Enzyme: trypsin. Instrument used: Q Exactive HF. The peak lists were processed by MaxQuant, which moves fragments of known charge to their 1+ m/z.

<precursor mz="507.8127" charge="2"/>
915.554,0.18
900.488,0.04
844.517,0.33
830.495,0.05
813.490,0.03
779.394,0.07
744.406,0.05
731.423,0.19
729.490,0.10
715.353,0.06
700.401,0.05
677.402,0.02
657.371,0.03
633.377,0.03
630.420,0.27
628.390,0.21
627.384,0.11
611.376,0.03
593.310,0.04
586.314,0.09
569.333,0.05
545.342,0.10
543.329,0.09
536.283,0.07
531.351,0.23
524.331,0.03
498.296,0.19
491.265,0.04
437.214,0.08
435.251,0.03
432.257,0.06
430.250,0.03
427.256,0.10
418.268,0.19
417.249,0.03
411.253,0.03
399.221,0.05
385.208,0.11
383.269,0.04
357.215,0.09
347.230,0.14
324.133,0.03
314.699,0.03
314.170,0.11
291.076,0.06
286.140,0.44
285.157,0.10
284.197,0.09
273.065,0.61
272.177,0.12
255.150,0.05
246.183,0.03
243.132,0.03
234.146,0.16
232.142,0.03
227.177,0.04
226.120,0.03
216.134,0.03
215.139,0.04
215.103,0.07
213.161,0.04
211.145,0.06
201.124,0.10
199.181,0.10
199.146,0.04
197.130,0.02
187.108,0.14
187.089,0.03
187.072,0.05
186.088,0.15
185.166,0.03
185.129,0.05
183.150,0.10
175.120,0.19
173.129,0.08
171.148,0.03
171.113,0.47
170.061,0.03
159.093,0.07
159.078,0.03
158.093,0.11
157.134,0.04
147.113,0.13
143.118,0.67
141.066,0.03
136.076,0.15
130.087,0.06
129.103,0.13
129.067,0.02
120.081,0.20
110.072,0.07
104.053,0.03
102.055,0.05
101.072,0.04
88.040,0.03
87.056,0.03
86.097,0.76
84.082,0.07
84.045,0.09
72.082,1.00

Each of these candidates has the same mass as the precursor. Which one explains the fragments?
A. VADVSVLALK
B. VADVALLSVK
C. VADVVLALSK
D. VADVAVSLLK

(C)
Tally of matched b and y ions: 8 for A, 10 for B, 12 for C and 8 for D.

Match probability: 0.99
Identified fragments:
72.082 immonium V
84.082 immonium K-NH3
86.097 immonium L/I
88.040 immonium D
129.103 y1-H2O
130.087 y1-NH3
143.118 a2
147.113 y1
157.134 int. LA-CO
159.078 int. AD-CO
171.113 b2
171.148 int. VV-CO
173.129 int. LS-CO
185.129 int. LA
185.166 int. VL-CO
187.072 int. AD
187.108 int. DV-CO
199.146 int. VV
201.124 int. LS
213.161 int. VL
215.103 int. DV
216.134 y2-H2O
234.146 y2
284.197 int. VLA
286.140 b3
314.170 int. DVV
347.230 y3
357.215 a4
383.269 int. VVLA
385.208 b4
418.268 y4
427.256 int. DVVL
531.351 y5
630.420 y6
729.490 y7
844.517 y8
915.554 y9